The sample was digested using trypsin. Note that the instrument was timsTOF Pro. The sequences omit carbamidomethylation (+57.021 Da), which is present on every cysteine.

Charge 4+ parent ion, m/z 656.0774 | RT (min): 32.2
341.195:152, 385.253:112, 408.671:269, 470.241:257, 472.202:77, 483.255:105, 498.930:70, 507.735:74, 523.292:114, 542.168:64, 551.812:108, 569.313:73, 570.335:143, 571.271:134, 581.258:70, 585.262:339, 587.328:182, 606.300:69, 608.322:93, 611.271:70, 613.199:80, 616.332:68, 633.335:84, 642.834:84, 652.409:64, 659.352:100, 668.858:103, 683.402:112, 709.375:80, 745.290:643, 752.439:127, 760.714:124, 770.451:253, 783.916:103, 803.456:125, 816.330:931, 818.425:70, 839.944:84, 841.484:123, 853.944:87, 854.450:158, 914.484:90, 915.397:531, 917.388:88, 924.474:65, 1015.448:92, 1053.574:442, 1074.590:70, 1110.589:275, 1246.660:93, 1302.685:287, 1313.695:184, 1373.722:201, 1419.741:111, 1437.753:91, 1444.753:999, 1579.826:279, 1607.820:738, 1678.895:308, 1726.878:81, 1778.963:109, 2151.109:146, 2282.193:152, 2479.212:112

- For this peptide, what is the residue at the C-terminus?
  K (lysine).

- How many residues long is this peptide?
  Residues: 24.

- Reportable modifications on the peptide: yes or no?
  No.

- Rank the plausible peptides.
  {"AAEAEVLRPHLEGAYVVACDEHGK": "99%"}

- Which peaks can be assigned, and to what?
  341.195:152 y_3, 385.253:112 unknown, 408.671:269 y_7^2+, 470.241:257 y_4, 472.202:77 b_5, 483.255:105 unknown, 498.930:70 unknown, 507.735:74 y_9^2+, 523.292:114 unknown, 542.168:64 internal CDEH, 551.812:108 unknown, 569.313:73 unknown, 570.335:143 unknown, 571.271:134 b_6, 581.258:70 unknown, 585.262:339 y_5, 587.328:182 unknown, 606.300:69 unknown, 608.322:93 unknown, 611.271:70 unknown, 613.199:80 unknown, 616.332:68 unknown, 633.335:84 unknown, 642.834:84 unknown, 652.409:64 unknown, 659.352:100 unknown, 668.858:103 unknown, 683.402:112 unknown, 709.375:80 unknown, 745.290:643 y_6, 752.439:127 unknown, 760.714:124 unknown, 770.451:253 unknown, 783.916:103 unknown, 803.456:125 unknown, 816.330:931 y_7, 818.425:70 unknown, 839.944:84 unknown, 841.484:123 unknown, 853.944:87 b_16^2+, 854.450:158 b_16^2+ isotope, 914.484:90 unknown, 915.397:531 y_8, 917.388:88 unknown, 924.474:65 unknown, 1015.448:92 unknown, 1053.574:442 unknown, 1074.590:70 unknown, 1110.589:275 unknown, 1246.660:93 unknown, 1302.685:287 unknown, 1313.695:184 unknown, 1373.722:201 b_13, 1419.741:111 unknown, 1437.753:91 unknown, 1444.753:999 b_14, 1579.826:279 a_15, 1607.820:738 b_15, 1678.895:308 unknown, 1726.878:81 unknown, 1778.963:109 unknown, 2151.109:146 unknown, 2282.193:152 unknown, 2479.212:112 y_22
Likely co-fragmented peptide: LSGPDASLNAPLR (2+), giving y_3 385.253, y_5 570.335, y_7 770.451, y_8 841.484, y_10 1053.574, y_11 1110.589